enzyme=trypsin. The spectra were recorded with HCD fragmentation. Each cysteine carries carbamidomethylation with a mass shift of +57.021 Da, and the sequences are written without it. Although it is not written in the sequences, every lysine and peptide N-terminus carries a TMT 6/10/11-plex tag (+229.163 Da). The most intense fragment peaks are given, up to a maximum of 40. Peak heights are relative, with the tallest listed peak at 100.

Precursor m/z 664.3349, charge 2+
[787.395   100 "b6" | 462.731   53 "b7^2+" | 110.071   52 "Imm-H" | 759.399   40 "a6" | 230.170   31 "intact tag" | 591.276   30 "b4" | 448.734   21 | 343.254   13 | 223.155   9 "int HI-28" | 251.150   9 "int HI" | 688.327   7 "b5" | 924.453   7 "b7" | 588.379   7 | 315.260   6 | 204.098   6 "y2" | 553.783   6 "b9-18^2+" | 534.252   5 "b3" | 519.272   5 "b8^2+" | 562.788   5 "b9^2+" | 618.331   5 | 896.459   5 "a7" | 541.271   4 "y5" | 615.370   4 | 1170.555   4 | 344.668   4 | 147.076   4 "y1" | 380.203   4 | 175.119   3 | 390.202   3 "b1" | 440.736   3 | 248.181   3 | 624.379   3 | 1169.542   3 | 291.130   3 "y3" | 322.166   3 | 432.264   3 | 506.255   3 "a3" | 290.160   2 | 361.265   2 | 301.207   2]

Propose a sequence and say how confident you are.
CGSGPVHISGQ, 0.99